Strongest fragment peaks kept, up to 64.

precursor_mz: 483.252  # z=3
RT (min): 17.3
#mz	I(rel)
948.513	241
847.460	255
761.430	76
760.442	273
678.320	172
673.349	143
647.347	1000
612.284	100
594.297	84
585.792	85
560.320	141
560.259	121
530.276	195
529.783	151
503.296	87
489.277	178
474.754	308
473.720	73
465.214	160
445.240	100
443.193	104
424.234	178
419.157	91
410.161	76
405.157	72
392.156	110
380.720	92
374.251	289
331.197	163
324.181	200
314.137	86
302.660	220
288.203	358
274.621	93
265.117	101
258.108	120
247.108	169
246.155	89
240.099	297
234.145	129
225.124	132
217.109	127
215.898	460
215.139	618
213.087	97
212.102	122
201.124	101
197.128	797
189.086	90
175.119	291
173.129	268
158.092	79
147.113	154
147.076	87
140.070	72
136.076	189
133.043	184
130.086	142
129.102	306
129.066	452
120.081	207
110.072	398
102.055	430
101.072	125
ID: EIEQTSISADKAR - high, 99%
Modified residues: none | Theoretical neutral mass: 1446.7314 Da | Organism: Echinococcus multilocularis | Order taken from the database: E1-Q4
Ion assignments: y1 175.119 | y2 246.155 | y3 374.251 | y4 489.277 | y5 560.320 | y6 647.347 | y6^2 324.181 | y7 760.442 | y7^2 380.720 | y8 847.460 | y8^2 424.234 | y9 948.513 | y9^2 474.754 | y1-17 158.092 | y10-18^2 529.783 | y10-17^2 530.276 | y11-18^2 594.297 | b2-18 225.124 | a1 102.055 | a2 215.139 | internal-SI-28 173.129 | internal-TS 189.086 | internal-SI 201.124 | internal-EQ-18 240.099 | internal-EQ 258.108 | immonium Q 101.072

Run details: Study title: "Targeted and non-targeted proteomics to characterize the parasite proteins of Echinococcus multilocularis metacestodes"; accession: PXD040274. The biological material was derived from Echinococcus multilocularis. Sample conditions: material: metacestode vesicle tissue; method: nanoLC C18, Q Exactive, data-dependent label-free. The protease used was trypsin. Method used for fragmentation: HCD.